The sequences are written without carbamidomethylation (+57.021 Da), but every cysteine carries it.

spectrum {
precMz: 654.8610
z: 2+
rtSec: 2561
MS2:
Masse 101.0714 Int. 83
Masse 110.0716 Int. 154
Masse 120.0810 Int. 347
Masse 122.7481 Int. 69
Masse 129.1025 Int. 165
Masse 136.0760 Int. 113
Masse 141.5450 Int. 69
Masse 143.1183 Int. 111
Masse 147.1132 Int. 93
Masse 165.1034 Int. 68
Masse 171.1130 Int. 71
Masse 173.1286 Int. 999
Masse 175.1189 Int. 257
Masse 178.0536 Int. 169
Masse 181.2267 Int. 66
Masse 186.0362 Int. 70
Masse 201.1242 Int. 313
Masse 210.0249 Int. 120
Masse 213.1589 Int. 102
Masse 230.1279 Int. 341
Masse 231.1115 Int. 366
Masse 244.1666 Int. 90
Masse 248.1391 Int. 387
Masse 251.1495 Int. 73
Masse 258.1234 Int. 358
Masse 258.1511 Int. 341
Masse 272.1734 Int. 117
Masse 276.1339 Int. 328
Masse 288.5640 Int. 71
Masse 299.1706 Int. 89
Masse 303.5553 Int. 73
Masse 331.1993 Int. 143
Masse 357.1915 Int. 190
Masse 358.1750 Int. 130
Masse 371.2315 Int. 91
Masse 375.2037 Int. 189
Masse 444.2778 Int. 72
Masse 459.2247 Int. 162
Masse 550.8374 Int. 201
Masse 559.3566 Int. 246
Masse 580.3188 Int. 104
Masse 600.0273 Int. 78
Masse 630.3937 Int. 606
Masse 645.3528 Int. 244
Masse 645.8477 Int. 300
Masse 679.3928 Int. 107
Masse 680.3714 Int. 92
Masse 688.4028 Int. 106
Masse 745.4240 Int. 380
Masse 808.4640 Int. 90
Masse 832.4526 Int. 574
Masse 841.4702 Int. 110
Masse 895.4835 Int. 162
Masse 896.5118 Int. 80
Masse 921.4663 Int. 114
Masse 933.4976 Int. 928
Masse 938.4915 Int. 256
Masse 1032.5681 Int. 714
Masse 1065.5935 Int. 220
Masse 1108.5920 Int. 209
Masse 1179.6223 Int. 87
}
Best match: SIGLSYSR(cit)ISPK
ID confidence: 75%
Other candidates: none of these, probability 25%
Neutral mass: 1307.707 Da
Marked peaks: y1-H2O = 129.1025, imm Y = 136.0760, y1 = 147.1132, a2 = 173.1286, b2 = 201.1242, y2 = 244.1666, y3 = 331.1993, b4 = 371.2315, y4 = 444.2778, y6 = 688.4028, y8-NH3 = 921.4663, y8 = 938.4915, y10 = 1108.5920

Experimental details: The proteins were cleaved with trypsin. Peptides were fragmented with HCD and the spectra were recorded on Q Exactive.